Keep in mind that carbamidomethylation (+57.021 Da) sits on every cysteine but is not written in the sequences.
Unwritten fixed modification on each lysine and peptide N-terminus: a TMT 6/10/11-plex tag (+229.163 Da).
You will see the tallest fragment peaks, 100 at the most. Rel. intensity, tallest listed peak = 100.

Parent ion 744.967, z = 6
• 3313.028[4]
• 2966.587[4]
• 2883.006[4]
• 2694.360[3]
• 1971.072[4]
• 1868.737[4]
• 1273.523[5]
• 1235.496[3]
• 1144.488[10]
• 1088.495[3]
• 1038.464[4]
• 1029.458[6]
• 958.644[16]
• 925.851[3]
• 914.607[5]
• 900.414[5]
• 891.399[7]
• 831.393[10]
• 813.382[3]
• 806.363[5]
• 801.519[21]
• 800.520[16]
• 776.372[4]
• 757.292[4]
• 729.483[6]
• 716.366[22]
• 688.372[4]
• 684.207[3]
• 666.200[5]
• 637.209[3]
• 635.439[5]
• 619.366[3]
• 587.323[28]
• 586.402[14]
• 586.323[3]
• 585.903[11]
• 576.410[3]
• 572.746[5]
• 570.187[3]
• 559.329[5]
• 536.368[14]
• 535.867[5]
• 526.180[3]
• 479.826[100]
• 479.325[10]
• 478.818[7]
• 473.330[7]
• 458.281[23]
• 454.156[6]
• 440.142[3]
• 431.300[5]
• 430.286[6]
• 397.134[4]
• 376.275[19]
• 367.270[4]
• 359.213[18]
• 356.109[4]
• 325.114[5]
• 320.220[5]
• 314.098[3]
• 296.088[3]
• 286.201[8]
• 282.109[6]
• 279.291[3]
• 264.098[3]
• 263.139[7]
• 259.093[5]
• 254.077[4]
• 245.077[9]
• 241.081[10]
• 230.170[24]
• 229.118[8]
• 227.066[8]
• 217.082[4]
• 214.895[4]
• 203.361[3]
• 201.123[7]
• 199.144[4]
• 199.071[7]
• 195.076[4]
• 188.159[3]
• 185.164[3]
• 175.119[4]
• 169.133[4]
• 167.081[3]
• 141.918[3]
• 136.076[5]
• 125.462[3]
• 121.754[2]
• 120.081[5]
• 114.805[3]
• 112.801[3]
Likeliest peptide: EVEEDS[Phospho]EDEEM[Oxidation]S[Phospho]EDEEDDS[Phospho]S[Phospho]GEEVVIPQKK
Probability correct: 98%
Modified residues: phosphorylation on S6, oxidation on M11, phosphorylation on S12, phosphorylation on S19 and phosphorylation on S20
Intensity explained: 59%
Cleavages seen: 12 of 29
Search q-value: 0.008
Source protein: Nucleolin (NCL, P19338)
Observed mass: 4463.758 Da
Interpreted peaks: [(376.275, "y1 +K"), (367.270, "y2++ +K"), (431.300, "y3++ +Q"), (958.644, "y4 +P"), (479.826, "y4++"), (320.220, "y4+++"), (536.368, "y5++ +I"), (585.903, "y6++ +V"), (635.439, "y7++ +V"), (359.213, "b1 +E"), (458.281, "b2 +V"), (587.323, "b3 +E"), (716.366, "b4 +E"), (831.393, "b5 +D"), (813.382, "b5-H2O"), (900.414, "b6-H3PO4"), (1029.458, "b7-H3PO4"), (1144.488, "b8-H3PO4"), (1273.523, "b9-H3PO4"), (430.286, "a2"), (559.329, "a3"), (688.372, "a4"), (199.144, "int(VV)"), (201.123, "int(VE-CO)"), (217.082, "int(ED-CO)"), (227.066, "int(ED-H2O)"), (229.118, "int(VE)"), (241.081, "int(EE-H2O)"), (245.077, "int(ED)"), (259.093, "int(EE)"), (230.170, "whole tag"), (586.402, "y6++ 13C")]

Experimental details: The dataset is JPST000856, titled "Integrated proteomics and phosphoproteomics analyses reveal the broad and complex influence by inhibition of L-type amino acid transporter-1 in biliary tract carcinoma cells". The sample material stems from Homo sapiens. Sample conditions: strain: KKU-100; material: biliary tract cancer cells; extract: IMAC phosphopeptide enrichment. Digest: trypsin. Data were collected on Q Exactive.